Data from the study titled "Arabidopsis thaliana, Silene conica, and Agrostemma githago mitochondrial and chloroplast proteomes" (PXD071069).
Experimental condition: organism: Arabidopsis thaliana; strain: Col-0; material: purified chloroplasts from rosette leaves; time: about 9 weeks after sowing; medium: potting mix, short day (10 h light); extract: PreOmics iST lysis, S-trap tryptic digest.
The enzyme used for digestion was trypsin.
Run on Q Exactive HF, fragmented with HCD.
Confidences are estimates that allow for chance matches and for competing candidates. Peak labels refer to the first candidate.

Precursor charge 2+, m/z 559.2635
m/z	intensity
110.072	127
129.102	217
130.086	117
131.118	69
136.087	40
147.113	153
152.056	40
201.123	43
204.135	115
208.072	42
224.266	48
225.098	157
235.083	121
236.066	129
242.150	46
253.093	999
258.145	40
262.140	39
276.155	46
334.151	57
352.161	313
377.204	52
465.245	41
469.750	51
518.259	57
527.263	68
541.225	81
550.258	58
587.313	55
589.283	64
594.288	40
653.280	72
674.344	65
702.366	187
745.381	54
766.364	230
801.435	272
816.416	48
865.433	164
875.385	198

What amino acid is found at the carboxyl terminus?
Lysine (K).

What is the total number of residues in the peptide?
The peptide has 9 residues.

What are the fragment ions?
{"y1": 147.113, "y2": 276.155, "y3": 377.204, "y5": 653.280, "y6": 766.364, "y7": 865.433, "b2": 253.093, "b3": 352.161, "b4": 465.245, "b5": 594.288, "y1-H2O": 129.102, "y1-NH3": 130.086, "y2-H2O": 258.145, "y5-CH4SO": 589.283, "y6-CH4SO": 702.366, "y7-CH4SO": 801.435, "b2-H2O": 235.083, "b3-H2O": 334.151, "a2": 225.098, "parent-CH4SO²⁺": 527.263, "parent-H2O²⁺": 550.258, "imm. H": 110.072}

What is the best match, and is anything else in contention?
#1 DHVLEM(ox)TEK	almost certain, 99%

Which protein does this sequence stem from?
T10O24.12 (Q9XIK2, Arabidopsis thaliana), residues 667 to 675 (not unique: other genes encoding it, 2).